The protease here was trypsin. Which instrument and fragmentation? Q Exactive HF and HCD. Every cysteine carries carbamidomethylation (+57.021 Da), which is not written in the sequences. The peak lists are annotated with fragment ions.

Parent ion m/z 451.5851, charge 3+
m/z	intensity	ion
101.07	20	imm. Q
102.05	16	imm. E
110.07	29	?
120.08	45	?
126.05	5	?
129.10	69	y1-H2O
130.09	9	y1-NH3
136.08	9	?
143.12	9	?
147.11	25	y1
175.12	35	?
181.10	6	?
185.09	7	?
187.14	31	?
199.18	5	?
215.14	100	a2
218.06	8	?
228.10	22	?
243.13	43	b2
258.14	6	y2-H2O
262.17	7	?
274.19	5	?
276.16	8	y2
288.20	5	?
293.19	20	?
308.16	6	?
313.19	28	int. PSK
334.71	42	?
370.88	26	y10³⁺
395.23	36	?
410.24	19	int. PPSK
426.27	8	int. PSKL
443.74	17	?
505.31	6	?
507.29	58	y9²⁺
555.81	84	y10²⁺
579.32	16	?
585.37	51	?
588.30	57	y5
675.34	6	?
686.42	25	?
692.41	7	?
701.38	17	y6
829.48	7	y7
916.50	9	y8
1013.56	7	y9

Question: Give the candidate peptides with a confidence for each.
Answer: IEPPSKLPSQEK
Conf.: 0.99